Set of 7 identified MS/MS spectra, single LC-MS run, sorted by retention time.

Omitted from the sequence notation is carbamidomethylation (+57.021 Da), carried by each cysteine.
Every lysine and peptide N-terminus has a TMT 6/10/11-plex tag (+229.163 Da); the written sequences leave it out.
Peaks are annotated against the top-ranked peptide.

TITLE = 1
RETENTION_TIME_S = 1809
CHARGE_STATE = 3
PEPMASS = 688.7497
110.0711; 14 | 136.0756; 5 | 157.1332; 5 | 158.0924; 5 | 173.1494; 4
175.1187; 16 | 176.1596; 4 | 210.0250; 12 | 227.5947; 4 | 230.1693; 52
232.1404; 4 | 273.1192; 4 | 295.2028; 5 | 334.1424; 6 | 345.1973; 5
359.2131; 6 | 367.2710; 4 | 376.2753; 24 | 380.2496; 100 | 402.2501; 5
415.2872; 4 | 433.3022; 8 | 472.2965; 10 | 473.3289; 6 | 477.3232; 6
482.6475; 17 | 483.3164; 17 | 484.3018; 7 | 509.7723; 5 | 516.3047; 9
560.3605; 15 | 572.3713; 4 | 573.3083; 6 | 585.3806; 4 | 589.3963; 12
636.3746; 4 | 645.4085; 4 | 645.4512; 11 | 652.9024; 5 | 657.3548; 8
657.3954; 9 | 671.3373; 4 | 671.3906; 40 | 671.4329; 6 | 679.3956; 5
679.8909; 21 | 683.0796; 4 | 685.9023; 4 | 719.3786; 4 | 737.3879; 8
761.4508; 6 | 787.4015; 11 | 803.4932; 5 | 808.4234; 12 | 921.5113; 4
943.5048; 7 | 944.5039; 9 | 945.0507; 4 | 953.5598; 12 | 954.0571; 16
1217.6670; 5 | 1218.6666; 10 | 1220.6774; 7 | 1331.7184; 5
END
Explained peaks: 376.2753 -> y1, 477.3232 -> y2, 761.4508 -> y4, 685.9023 -> y7^2+, 683.0796 -> prec-17^3+, 110.0711 -> imm(H), 230.1693 -> tag ion
Candidate sequences:
* LLTHHKDHFTK (0.90)
Error: +1.2 ppm; Backbone bonds with an ion: 4 of 10; Protein: T-complex protein 1 subunit beta (Cct2, P80314); Order taken from the database: L1-H4, H5-D7, H8-F9

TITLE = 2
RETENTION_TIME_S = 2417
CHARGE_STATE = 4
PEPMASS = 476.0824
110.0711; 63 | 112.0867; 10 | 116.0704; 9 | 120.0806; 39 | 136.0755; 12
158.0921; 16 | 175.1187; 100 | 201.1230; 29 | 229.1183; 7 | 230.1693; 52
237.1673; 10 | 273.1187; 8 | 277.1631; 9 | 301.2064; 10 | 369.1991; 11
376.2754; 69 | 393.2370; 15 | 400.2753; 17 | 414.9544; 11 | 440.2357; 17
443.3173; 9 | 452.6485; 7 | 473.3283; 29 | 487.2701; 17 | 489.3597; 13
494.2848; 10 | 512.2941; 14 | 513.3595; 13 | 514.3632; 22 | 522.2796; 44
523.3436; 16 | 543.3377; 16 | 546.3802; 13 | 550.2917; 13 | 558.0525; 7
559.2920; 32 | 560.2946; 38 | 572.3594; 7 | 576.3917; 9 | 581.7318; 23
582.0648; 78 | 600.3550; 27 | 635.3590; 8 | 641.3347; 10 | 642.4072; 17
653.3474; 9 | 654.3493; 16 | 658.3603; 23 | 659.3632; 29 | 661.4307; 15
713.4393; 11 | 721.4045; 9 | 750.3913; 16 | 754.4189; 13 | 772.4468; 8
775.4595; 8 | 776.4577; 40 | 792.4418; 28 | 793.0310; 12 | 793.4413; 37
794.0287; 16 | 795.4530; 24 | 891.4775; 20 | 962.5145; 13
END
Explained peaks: 376.2754 -> y1, 489.3597 -> y2, 546.3802 -> y3, 301.2064 -> y7^4+, 414.9544 -> b5^3+, 452.6485 -> b6^3+, 230.1693 -> tag ion
Candidate sequences:
* KIKQGLGLK (0.90)
Error: -0.2 ppm; Backbone bonds with an ion: 5 of 8; Protein: Argininosuccinate synthase (Ass1, P16460); Order taken from the database: K1-I2, K3-G5

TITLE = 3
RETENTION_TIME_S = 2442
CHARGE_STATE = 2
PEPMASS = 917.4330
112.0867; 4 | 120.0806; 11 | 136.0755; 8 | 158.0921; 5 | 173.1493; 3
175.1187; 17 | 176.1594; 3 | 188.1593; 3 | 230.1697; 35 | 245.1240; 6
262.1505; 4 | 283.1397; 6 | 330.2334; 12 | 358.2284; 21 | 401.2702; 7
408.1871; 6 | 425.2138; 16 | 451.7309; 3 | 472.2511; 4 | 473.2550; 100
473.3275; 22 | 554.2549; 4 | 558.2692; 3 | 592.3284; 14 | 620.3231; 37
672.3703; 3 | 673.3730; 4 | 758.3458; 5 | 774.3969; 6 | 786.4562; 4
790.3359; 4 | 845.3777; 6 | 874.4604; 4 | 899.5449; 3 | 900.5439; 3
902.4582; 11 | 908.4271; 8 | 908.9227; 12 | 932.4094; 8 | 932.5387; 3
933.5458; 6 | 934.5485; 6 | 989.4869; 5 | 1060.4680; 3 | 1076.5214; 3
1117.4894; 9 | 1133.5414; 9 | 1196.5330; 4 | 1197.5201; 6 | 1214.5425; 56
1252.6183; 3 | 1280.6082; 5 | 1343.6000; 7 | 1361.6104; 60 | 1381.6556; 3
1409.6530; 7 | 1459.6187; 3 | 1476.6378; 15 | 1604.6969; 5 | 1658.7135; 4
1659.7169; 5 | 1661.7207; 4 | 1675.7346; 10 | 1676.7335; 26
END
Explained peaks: 175.1187 -> y1, 262.1505 -> y2, 425.2138 -> y3, 554.2549 -> y4, 758.3458 -> y6, 845.3777 -> y7, 932.4094 -> y8, 1060.4680 -> y9, 1117.4894 -> y10, 1214.5425 -> y11, 1361.6104 -> y12, 1476.6378 -> y13, 358.2284 -> b1, 473.2550 -> b2, 620.3231 -> b3, 774.3969 -> b5, 902.4582 -> b6, 989.4869 -> b7, 1076.5214 -> b8, 1133.5414 -> b9, 1280.6082 -> b10, 1409.6530 -> b11, 158.0921 -> y1-17, 245.1240 -> y2-17, 408.1871 -> y3-17, 1196.5330 -> y11-18, 1197.5201 -> y11-17, 1343.6000 -> y12-18, 1459.6187 -> y13-17, 330.2334 -> a1, 592.3284 -> a3, 874.4604 -> a6, 1252.6183 -> a10, 1381.6556 -> a11, 908.4271 -> prec-18^2+, 908.9227 -> prec-17^2+, 283.1397 -> int(PGQ), 112.0867 -> imm(R-17), 120.0806 -> imm(F), 136.0755 -> imm(Y), 230.1697 -> tag ion
Candidate sequences:
* QDFPGQSSGFEYSR (0.99)
Error: -1.0 ppm; Backbone bonds with an ion: 13 of 13; Protein: Cystathionine gamma-lyase (Cth, Q8VCN5); Order taken from the database: none

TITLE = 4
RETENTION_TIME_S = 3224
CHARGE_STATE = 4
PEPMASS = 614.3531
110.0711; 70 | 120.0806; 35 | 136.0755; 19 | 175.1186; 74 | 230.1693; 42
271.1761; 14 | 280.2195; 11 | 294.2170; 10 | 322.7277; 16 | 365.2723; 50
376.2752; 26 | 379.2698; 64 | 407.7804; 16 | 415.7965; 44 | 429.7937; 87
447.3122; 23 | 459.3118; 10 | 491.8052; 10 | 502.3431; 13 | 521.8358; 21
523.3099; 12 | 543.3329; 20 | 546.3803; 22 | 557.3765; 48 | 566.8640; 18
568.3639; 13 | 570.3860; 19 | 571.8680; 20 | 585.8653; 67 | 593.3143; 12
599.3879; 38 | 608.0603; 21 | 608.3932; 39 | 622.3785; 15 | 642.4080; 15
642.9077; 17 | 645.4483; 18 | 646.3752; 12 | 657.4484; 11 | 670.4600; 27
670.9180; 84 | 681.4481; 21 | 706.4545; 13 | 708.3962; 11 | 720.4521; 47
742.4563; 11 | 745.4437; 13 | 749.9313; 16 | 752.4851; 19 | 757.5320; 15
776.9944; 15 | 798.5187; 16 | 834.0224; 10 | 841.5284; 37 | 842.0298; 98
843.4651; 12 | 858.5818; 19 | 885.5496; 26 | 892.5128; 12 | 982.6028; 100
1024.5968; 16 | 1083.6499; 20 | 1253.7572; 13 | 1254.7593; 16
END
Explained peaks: 376.2752 -> y1, 447.3122 -> y2, 546.3803 -> y3, 645.4483 -> y4, 646.3752 -> b4, 745.4437 -> b5, 892.5128 -> b6, 708.3962 -> b11^2+, 593.3143 -> b9-18^2+, 110.0711 -> imm(H), 120.0806 -> imm(F), 230.1693 -> tag ion
Candidate sequences:
* AFPTVFHSSLVQHEVVAK (0.90)
Error: -0.1 ppm; Backbone bonds with an ion: 8 of 17; Protein: N-fatty-acyl-amino acid synthase/hydrolase PM20D1 (Pm20d1, Q8C165); Order taken from the database: A1-T4, H7-V11, Q12-E14

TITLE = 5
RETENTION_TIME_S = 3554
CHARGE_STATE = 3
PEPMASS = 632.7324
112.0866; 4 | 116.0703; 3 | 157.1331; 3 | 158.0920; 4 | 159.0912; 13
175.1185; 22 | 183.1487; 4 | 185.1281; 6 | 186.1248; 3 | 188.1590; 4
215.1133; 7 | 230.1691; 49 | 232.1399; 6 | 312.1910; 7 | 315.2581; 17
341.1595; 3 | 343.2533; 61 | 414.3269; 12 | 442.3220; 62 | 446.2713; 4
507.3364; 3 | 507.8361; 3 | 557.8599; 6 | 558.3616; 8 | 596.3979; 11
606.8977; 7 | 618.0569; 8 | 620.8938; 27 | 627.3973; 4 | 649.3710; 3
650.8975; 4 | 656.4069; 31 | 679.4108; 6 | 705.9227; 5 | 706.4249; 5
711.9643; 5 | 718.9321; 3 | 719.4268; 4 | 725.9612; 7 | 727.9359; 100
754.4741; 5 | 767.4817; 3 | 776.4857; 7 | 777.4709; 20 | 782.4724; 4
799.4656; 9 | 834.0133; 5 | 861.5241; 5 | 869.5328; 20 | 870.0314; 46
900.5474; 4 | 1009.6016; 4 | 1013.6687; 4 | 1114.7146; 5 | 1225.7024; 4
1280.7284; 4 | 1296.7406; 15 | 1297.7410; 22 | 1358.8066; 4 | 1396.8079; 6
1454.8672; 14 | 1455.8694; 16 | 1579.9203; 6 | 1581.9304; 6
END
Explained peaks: 175.1185 -> y1, 232.1399 -> y2, 446.2713 -> y4, 656.4069 -> y6, 1013.6687 -> y7, 507.3364 -> y7^2+, 1114.7146 -> y8, 557.8599 -> y8^2+, 650.8975 -> y9^2+, 679.4108 -> y10^2+, 1454.8672 -> y11, 727.9359 -> y11^2+, 777.4709 -> y12^2+, 343.2533 -> b1, 442.3220 -> b2, 596.3979 -> b4, 782.4724 -> b5, 620.8938 -> b7^2+, 725.9612 -> b9^2+, 776.4857 -> b10^2+, 158.0920 -> y1-17, 215.1133 -> y2-17, 718.9321 -> y11-18^2+, 719.4268 -> y11-17^2+, 767.4817 -> b10-18^2+, 315.2581 -> a1, 414.3269 -> a2, 312.1910 -> int(PIT), 341.1595 -> int(PGW), 799.4656 -> int(PGWTK), 112.0866 -> imm(R-17), 159.0912 -> imm(W), 230.1691 -> tag ion, 507.8361 -> y7^2+ iso1, 558.3616 -> y8^2+ iso1, 1455.8694 -> y11 iso1
Candidate sequences:
* LVPGWTKPITIGR (0.99)
Error: -0.5 ppm; Backbone bonds with an ion: 11 of 12; Protein: Isocitrate dehydrogenase [NADP], mitochondrial (Idh2, P54071); Order taken from the database: P8-I9

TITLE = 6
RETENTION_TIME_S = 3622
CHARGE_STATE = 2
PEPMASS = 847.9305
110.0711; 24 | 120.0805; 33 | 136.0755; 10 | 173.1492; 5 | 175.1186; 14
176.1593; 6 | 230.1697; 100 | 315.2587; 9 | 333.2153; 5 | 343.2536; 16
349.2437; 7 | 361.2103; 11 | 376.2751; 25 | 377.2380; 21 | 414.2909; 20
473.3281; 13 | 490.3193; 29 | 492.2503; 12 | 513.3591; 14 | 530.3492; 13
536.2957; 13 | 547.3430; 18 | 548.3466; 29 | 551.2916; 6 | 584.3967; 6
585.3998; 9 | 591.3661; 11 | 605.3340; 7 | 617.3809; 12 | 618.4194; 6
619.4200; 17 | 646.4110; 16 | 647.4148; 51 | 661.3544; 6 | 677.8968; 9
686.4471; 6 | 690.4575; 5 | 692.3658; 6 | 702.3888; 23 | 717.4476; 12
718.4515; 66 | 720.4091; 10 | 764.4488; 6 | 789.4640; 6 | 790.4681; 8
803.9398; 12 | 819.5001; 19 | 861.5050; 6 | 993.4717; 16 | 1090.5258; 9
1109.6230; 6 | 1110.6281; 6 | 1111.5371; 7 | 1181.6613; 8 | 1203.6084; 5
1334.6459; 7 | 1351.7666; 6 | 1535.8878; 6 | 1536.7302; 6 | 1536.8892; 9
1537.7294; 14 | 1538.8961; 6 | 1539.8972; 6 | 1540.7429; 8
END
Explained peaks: 175.1186 -> y1, 702.3888 -> y7, 1090.5258 -> y10, 1203.6084 -> y11, 1334.6459 -> y12, 361.2103 -> b1, 492.2503 -> b2, 605.3340 -> b3, 692.3658 -> b4, 993.4717 -> b6, 333.2153 -> a1, 230.1697 -> tag ion
Candidate sequences:
* MMLSWDVSNGVAR (0.90)
Error: -1.1 ppm; Backbone bonds with an ion: 6 of 12; Protein: Urocanate hydratase (Uroc1, Q8VC12); Order taken from the database: W5-D6, V7-A12

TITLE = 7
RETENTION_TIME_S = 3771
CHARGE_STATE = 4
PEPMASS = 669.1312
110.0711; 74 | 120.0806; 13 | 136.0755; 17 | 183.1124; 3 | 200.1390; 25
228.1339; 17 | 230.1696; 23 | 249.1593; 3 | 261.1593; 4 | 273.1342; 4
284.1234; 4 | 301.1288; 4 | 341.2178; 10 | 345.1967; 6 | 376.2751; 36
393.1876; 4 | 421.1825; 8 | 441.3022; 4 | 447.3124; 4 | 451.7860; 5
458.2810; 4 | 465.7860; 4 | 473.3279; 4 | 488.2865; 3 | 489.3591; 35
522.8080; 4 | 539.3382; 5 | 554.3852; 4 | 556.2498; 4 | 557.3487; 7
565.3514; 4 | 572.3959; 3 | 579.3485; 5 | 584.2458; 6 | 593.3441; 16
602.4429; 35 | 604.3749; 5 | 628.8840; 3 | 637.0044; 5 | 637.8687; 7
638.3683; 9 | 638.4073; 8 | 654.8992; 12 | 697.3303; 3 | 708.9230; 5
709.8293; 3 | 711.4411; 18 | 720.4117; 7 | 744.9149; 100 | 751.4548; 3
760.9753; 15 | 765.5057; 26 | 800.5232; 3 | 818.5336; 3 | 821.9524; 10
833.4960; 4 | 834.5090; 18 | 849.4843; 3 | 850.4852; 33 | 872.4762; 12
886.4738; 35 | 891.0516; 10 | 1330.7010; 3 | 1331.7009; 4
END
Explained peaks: 376.2751 -> y1, 489.3591 -> y2, 602.4429 -> y3, 765.5057 -> y4, 451.7860 -> y5^2+, 593.3441 -> y8^2+, 345.1967 -> b1, 458.2810 -> b2, 557.3487 -> b3, 720.4117 -> b4, 833.4960 -> b5, 637.8687 -> b9^2+, 744.9149 -> b11^2+, 821.9524 -> b13^2+, 886.4738 -> b14^2+, 637.0044 -> b15^3+, 539.3382 -> b3-18, 273.1342 -> int(HY-28), 284.1234 -> int(PGE), 301.1288 -> int(HY), 421.1825 -> int(PGEH), 584.2458 -> int(PGEHY), 697.3303 -> int(PGEHYI), 110.0711 -> imm(H), 136.0755 -> imm(Y), 230.1696 -> tag ion, 638.3683 -> b9^2+ iso1
Candidate sequences:
* DIVYIGLRDVDPGEHYIIK (0.99)
Error: +0.5 ppm; Backbone bonds with an ion: 13 of 18; Protein: Arginase-1 (Arg1, Q61176); Order taken from the database: G6-D9, V10-D11, P12-G13

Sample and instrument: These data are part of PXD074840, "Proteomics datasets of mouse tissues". Species: Mus musculus. Tissue lysis in RIPA, acetone precipitation, trypsin digestion, TMT11plex labelling, ZIC-HILIC glycopeptide enrichment; Vanquish Neo nanoLC, Orbitrap Exploris 240, DDA stepped HCD. Sample details: strain: C57BL/6N; sex: male and female mixed in TMT set. Protease: trypsin. Instrument: Orbitrap Exploris 240; fragmentation: HCD.